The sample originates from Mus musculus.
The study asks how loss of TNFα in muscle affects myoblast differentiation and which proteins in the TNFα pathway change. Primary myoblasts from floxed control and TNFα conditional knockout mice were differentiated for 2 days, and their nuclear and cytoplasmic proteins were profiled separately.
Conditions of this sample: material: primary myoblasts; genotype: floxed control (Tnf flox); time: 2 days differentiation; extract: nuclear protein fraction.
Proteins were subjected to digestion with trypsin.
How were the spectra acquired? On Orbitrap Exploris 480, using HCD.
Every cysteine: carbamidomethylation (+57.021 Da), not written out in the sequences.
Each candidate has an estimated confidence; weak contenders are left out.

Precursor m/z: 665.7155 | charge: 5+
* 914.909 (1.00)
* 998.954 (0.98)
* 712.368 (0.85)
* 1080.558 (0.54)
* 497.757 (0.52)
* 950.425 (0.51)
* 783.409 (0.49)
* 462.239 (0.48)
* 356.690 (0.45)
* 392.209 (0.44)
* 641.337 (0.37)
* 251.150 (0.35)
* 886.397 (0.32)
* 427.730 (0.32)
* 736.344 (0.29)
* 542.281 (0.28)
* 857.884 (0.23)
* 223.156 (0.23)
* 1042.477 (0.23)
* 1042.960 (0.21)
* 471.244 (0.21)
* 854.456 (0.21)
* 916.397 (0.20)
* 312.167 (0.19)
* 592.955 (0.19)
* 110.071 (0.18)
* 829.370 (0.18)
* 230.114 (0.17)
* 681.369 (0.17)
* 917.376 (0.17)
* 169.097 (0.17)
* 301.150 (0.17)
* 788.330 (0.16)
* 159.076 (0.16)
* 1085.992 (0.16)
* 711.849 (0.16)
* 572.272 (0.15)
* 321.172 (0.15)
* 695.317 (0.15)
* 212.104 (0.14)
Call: RPAASSAAAASAAASSPAGGGGEAQELLEHCGVCR 0.99
PTMs: only the fixed ones
Formula: C133H218N46O50S2
Calculated mass: 3323.5371 Da
Precursor mass error: +1.2 ppm
Matched intensity: 84%
Cleavages seen: 18 of 34
Protein match: Transcription intermediary factor 1-beta (Trim28, Q62318)
Protein positions: 36-70
Species: Mus musculus
Observed mass: 3323.541 Da
Order taken from the database: R1-A7, G22-E23, A24-E26, H30-R35
Fragment ions: 914.909 y17^2, 998.954 y19^2, 712.368 b8, 497.757 b12-H2O^2, 950.425 y18^2, 783.409 b9, 462.239 b11-H2O^2, 356.690 b8^2, 392.209 b9^2, 641.337 b7, 886.397 y16^2, 427.730 b10^2, 736.344 y12^2, 542.281 b13^2, 857.884 y15^2, 1042.477 y20^2, 471.244 b11^2, 854.456 b10, 312.167 b7-H2O^2, 110.071 immonium H, 829.370 y14^2, 230.114 internal AAS, 917.376 y7, 169.097 internal PA, 301.150 internal SAAA, 788.330 y6, 159.076 internal AS, 1085.992 y21^2, 572.272 y9^2, 321.172 b7^2, 695.317 y20^3, 212.104 internal AAS-H2O